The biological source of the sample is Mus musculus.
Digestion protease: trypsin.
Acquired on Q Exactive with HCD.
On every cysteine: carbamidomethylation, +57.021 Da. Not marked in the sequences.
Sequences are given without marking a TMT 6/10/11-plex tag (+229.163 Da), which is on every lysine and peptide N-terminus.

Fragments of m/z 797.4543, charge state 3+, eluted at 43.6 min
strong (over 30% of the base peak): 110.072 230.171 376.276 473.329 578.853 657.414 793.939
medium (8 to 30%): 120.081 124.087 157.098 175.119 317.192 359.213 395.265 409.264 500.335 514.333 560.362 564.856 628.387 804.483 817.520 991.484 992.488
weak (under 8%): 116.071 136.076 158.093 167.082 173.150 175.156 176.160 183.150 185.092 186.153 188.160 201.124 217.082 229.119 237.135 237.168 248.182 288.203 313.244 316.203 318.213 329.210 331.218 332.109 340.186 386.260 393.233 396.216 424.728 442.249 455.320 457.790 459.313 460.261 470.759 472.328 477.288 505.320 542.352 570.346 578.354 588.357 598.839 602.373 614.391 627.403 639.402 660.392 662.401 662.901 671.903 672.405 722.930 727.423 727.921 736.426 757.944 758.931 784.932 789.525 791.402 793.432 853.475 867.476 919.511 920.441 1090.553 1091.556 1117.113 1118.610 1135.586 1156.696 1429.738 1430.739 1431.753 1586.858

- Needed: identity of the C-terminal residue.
  The residue is lysine (K).

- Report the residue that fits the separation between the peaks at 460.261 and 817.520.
  A gap of 357.259 fits lysine (K) with a TMT 6/10/11-plex tag, residue mass 357.258.

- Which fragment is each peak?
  {"376.276": "y1 +K", "473.329": "y2 +P", "237.168": "y2(2+)", "560.362": "y3 +S", "657.414": "y4 +P", "329.210": "y4(2+)", "804.483": "y5 +F", "919.511": "y6 +D", "1135.586": "y8 +SE", "359.213": "b1 +E", "460.261": "b2 +T", "817.520": "b3 +K", "409.264": "b3(2+)", "457.790": "b4(2+) +P", "514.333": "b5(2+) +I", "1156.696": "b6 +E", "578.853": "b6(2+)", "628.387": "b7(2+) +V", "671.903": "b8(2+) +S", "736.426": "b9(2+) +E", "1586.858": "b10 +D", "793.939": "b10(2+)", "867.476": "b11(2+) +F", "455.320": "y2-18", "542.352": "y3-18", "639.402": "y4-18", "442.249": "b2-18", "662.901": "b8-18(2+)", "727.423": "b9-18(2+)", "784.932": "b10-18(2+)", "331.218": "a1", "789.525": "a3", "157.098": "internal PS-28", "167.082": "internal PS-18", "185.092": "internal PS", "201.124": "internal EV-28", "217.082": "internal SE", "229.119": "internal EV", "332.109": "internal SED", "340.186": "internal PIE", "459.313": "internal TK", "120.081": "immonium F", "230.171": "tag ion", "672.405": "b8(2+) isotope", "727.921": "b9-18(2+) isotope"}

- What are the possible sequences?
  - ETKPIEVSEDFPSPK 99%

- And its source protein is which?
  Protein C-mannosyl-transferase DPY19L3 (Dpy19l3, Q71B07), residues 9 to 23.